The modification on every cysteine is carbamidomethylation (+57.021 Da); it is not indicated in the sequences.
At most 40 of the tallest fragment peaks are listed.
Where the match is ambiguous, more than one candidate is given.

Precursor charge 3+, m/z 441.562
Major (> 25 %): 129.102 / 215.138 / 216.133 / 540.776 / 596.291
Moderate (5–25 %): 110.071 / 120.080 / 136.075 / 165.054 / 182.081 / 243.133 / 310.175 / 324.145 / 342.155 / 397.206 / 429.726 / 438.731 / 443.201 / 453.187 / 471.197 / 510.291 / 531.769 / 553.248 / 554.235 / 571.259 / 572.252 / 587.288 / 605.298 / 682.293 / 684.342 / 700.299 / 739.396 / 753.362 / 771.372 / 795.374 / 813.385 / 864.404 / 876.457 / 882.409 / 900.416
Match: LEGFHTQISKY (99%)
Formula: C61H91N15O18
Monoisotopic mass: 1321.6667 Da
Matched intensity: 62%
Backbone bonds with an ion: 8 of 10
Species: Homo sapiens
Measured neutral mass: 1321.664 Da
Labelled peaks:
- 110.071: imm. H
- 120.080: imm. F
- 136.075: imm. Y
- 182.081: y1
- 215.138: a2
- 216.133: internal-SK
- 243.133: b2
- 310.175: y2
- 342.155: internal-GFH
- 397.206: y3
- 429.726: y7-H2O 2+
- 438.731: y7 2+
- 443.201: internal-GFHT
- 471.197: internal-EGFH
- 510.291: y4
- 531.769: y9-H2O 2+
- 540.776: y9 2+
- 596.291: y10-H2O 2+
- 605.298: y10 2+
- 739.396: y6
- 795.374: b7-H2O
- 813.385: b7
- 876.457: y7

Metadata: Derived from Homo sapiens. Fragmentation = HCD.